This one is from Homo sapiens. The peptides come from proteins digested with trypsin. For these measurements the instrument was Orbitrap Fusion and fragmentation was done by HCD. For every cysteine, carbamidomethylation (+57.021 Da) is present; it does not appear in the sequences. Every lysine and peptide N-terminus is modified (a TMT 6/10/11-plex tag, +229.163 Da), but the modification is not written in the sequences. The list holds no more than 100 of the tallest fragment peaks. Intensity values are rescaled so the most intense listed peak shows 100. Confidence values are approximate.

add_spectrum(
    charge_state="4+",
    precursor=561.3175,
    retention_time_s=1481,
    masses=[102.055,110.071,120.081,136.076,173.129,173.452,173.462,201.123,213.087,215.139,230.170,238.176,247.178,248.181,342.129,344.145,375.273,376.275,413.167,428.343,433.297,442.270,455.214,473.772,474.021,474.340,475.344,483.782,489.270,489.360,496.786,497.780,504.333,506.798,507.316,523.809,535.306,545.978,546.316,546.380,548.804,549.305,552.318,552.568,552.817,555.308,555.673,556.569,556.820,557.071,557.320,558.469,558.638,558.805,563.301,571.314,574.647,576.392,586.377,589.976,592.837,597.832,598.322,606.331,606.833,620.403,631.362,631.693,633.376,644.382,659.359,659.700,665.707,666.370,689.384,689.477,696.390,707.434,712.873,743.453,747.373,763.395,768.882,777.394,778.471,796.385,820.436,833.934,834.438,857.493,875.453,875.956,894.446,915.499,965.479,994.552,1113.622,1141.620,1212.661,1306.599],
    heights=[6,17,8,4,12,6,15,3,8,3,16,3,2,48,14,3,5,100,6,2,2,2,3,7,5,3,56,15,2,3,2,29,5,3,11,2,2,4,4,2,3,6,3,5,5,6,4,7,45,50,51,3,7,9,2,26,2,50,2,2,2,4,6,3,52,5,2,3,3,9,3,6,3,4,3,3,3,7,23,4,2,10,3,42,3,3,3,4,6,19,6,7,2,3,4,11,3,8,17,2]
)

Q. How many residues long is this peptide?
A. Length: 16 residues.

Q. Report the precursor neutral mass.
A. The value is 2241.241 Da, the product of (m/z − 1.00728) and 4.

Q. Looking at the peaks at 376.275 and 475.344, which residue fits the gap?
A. Difference 99.069, in line with valine (V) (residue mass 99.068).

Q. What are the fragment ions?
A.
376.275	y1
475.344	y2
606.833	b9++
557.320	prec-H2O++++ M+2
576.392	y3
557.071	prec-H2O++++ M+1
556.820	prec-H2O++++
777.394	b12++
497.780	b7++
571.314	b8++
712.873	b11++
857.493	b6
110.071	immonium H
1212.661	b9
230.170	tag ion
342.129	internal PDE
173.129	internal SL-CO
994.552	b7
644.382	b4
213.087	internal PD
1141.620	b8
120.081	immonium F
875.956	b14-H2O++ M+1
875.453	b14-H2O++
834.438	b13++ M+1
413.167	internal APDE
102.055	immonium E
598.322	b9-NH3++
833.934	b13++
597.832	b9-H2O++
743.453	b5
768.882	b12-NH3++
455.214	internal PDEL
215.139	internal LT
201.123	internal SL
506.798	y7-H2O++
689.477	y4
1113.622	a8
238.176	y2++
489.270	b7-NH3++

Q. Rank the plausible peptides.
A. VSLDVNHFAPDELTVK - almost certain, 99%

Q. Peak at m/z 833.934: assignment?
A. At m/z 833.934: b13++, corresponding to the first 13 residues (VSLDVNHFAPDEL), charge 2+.

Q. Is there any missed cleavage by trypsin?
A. No, none.